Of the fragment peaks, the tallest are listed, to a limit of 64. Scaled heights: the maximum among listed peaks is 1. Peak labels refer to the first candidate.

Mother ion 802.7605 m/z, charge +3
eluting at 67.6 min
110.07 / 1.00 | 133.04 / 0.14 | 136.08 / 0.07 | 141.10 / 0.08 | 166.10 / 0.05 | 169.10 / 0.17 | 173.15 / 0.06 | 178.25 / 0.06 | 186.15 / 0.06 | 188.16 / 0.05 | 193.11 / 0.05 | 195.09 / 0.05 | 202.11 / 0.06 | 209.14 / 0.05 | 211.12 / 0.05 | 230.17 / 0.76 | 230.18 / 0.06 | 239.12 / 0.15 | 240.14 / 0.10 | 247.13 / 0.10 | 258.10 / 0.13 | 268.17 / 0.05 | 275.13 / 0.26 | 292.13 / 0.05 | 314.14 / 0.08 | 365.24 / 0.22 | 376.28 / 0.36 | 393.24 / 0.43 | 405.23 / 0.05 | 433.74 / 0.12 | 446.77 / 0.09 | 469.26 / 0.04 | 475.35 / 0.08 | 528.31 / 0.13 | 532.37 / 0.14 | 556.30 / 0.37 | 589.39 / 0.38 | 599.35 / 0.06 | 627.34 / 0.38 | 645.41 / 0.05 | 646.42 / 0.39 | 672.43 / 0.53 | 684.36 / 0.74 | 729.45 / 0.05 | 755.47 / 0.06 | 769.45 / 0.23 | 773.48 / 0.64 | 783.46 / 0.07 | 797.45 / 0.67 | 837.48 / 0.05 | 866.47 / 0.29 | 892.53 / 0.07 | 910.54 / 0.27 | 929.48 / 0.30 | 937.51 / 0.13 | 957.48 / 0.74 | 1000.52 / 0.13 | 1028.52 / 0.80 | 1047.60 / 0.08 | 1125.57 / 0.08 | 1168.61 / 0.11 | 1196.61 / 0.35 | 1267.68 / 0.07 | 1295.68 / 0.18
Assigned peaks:
376.28  y(1) +K[TMT6plex]
475.35  y(2) +V
532.37  y(3) +G
589.39  y(4) +G
837.48  y(6) +TM[Oxidation]
393.24  b(1) +[TMT6plex]-Y
556.30  b(2) +Y
627.34  b(3) +A
684.36  b(4) +G
797.45  b(5) +L
957.48  b(6) +C[Carbamidomethyl]
1028.52  b(7) +A
1125.57  b(8) +P
1196.61  b(9) +A
1295.68  b(10) +V
672.43  y(5)-64
773.48  y(6)-64
910.54  y(7)-64
1047.60  y(8)-64
365.24  a(1)
528.31  a(2)
599.35  a(3)
769.45  a(5)
929.48  a(6)
1000.52  a(7)
1168.61  a(9)
1267.68  a(10)
141.10  internal AP-28
169.10  internal AP
211.12  internal HT-28
239.12  internal HT
240.14  internal APA
247.13  internal HH-28
268.17  internal PAV
275.13  internal HH
292.13  internal YAG
405.23  internal PAVH
110.07  imm(H)
133.04  imm(C(cam))
136.08  imm(Y)
230.17  whole tag
Peptide matches:
#1 [TMT6plex]-YYAGLC[Carbamidomethyl]APAVHHTM[Oxidation]GGVK[TMT6plex] 99%
Modified residues: a TMT 6/10/11-plex tag on the N-terminus, carbamidomethylation on C6, oxidation on M14 and a TMT 6/10/11-plex tag on K18
Formula: C102[13C]8H170N26[15N]2O28S2
Error: +8.6 ppm
Explained intensity: 84%
Bond coverage: 15 of 17
Source protein: Urocanate reductase (Dhaf_4309, B8FUP4)
Protein positions: 410-427
Protein's organism: Desulfitobacterium hafniense

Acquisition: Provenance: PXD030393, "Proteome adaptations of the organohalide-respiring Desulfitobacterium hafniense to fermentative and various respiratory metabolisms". Source species: Desulfitobacterium hafniense DCB-2. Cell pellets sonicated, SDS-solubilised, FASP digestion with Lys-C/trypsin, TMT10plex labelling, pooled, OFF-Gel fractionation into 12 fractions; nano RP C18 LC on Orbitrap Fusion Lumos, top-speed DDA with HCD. Experimental condition: strain: DCB-2; material: cells; extract: OFF-Gel peptide fraction; fraction: 12. Protease for the digest: trypsin. Tandem mass spectra were obtained on Orbitrap Fusion Lumos by means of HCD fragmentation.